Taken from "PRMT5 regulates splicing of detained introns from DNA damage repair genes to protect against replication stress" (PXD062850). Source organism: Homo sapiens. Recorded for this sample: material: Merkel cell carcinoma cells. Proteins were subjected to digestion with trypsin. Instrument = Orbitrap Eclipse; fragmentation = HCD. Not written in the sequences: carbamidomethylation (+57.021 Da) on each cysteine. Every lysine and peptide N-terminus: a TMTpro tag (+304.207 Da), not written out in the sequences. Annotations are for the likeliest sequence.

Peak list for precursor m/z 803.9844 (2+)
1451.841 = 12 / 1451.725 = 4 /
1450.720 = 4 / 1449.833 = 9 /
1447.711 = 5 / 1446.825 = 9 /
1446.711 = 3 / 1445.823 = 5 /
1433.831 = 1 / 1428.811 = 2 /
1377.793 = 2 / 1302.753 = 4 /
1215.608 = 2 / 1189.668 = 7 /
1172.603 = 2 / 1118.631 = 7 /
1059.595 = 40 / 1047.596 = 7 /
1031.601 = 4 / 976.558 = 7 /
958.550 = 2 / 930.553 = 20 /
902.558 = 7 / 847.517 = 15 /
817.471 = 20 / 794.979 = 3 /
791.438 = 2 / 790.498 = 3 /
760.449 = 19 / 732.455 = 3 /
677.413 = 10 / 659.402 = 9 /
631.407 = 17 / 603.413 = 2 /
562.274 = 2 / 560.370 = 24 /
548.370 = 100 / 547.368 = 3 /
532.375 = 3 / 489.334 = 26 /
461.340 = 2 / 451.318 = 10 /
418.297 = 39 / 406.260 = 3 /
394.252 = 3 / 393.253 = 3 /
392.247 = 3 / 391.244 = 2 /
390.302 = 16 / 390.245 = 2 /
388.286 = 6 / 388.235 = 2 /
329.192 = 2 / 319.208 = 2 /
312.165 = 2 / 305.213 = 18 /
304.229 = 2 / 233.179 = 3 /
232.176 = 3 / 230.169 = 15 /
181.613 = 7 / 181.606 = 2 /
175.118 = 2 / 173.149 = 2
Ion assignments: 451.318 y1 +K, 548.370 y2 +P, 677.413 y3 +E, 790.498 y4 +L, 847.517 y5 +G, 976.558 y6 +E, 1047.596 y7 +A, 1118.631 y8 +A, 1189.668 y9 +A, 418.297 b1 +L, 489.334 b2 +A, 560.370 b3 +A, 631.407 b4 +A, 760.449 b5 +E, 817.471 b6 +G, 930.553 b7 +L, 1059.595 b8 +E, 659.402 y3-H2O, 958.550 y6-H2O, 390.302 a1, 461.340 a2, 532.375 a3, 603.413 a4, 732.455 a5, 902.558 a7, 1031.601 a8, 794.979 parent-H2O++, 305.213 tag ion
Putative peptide: LAAAEGLEPK
Estimated confidence: 0.99
Modifications: only the fixed ones; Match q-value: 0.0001; Precursor neutral mass: 1605.954 Da